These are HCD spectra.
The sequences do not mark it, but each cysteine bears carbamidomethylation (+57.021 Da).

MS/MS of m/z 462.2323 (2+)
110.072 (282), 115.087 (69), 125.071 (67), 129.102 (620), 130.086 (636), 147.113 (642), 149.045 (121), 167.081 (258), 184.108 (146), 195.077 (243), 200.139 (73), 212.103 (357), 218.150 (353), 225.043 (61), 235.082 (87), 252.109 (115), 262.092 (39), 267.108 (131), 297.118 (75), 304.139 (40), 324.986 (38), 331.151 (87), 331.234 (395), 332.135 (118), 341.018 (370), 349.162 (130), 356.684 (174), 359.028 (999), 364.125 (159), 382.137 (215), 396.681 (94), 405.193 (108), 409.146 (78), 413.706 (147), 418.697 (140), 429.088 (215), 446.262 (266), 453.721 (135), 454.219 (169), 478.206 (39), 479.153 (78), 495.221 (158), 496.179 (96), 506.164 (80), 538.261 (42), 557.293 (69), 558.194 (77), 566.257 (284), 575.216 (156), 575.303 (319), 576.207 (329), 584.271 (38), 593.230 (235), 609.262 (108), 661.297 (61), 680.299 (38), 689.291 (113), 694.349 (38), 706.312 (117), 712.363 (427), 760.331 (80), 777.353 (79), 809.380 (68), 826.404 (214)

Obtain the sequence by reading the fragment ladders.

The precursor sits at m/z 462.2323 with charge 2+, so the neutral mass is 922.450 Da.

y-ion ladder, read starting at the C-terminus, from H2O plus a proton (19.018):
y1 147.113: +128.095 = K
y2 218.150: +71.037 = A
y3 331.234: +113.084 = L/I
y4 446.262: +115.028 = D
y5 575.303: +129.041 = E
y6 712.363: +137.060 = H
y7 826.404: +114.041 = N
Taking the last y ion from MH+ leaves 97.05 = P

b ladder (N-terminus first), start = proton (1.007):
b2 212.103: +211.096 = a gap that could be N + P
b3 349.162: +137.059 = H
b4 478.206: +129.044 = E
b5 593.230: +115.024 = D
b6 706.312: +113.082 = L/I
b7 777.353: +71.041 = A
What remains between the final b ion and the whole peptide (MH+, less water)? 128.09 = K

For the matched peptide, PNHEDLAK, the calculated mass is 922.451 Da. Note that the steps do not separate L from I.

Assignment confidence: 99%
Peaks accounted for: y1 (147.113), y1-NH3 (130.086), y1-H2O (129.102), y6 (712.363), y3 (331.234), b2 (212.103), y2 (218.150), b5-NH3 (576.207), y5 (575.303), H immonium (110.072), y4 (446.262), b2-NH3 (195.077), b5 (593.230), internal HED (382.137), y7 (826.404), y6^2 (356.684), internal HED-H2O (364.125), internal HEDL (495.221), b5-H2O (575.216), y7^2 (413.706), a2 (184.108), p-NH3^2 (453.721), internal HE (267.108), b3 (349.162), b3-NH3 (332.135), b6 (706.312), internal NH (252.109), b6-NH3 (689.291), y7-NH3^2 (405.193), internal NHED (496.179), b3-H2O (331.151), b7-NH3 (760.331), b7 (777.353), b5^2 (297.118), y2-H2O (200.139), y5-H2O (557.293), y7-NH3 (809.380), b4 (478.206), y6-H2O (694.349)